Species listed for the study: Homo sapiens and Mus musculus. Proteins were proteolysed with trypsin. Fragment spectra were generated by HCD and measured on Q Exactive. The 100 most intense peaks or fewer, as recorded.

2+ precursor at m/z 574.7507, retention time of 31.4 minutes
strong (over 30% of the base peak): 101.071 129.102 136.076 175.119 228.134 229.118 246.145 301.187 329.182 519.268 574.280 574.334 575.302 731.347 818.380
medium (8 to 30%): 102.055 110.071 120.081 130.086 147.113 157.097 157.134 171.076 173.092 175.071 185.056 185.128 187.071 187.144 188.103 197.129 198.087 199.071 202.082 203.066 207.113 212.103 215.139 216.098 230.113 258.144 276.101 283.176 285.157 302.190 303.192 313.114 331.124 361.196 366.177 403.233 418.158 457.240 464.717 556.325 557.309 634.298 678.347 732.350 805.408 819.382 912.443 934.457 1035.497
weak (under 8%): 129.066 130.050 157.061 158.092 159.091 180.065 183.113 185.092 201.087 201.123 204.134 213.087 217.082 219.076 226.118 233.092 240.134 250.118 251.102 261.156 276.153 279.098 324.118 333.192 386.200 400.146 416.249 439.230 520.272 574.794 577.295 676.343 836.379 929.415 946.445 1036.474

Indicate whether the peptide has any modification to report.
None to report.

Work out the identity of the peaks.
731.347 y6, 818.380 y7, 101.071 imm(Q), 175.119 y1, 519.268 y4, 313.114 b3-H2O, 366.177 y6^2, 732.350 y6 M+1, 175.071 a2, 203.066 b2, 185.056 b2-H2O, 819.382 y7 M+1, 331.124 b3, 361.196 y2, 634.298 y5, 464.717 y8-H2O^2, 418.158 b4, 520.272 y4 M+1, 929.415 y8-NH3, 159.091 imm(W), 400.146 b4-H2O, 158.092 y1-NH3, 946.445 y8

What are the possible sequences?
* DSQSPDSAWR | secure, 99%

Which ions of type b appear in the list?
b2, b3 and b4.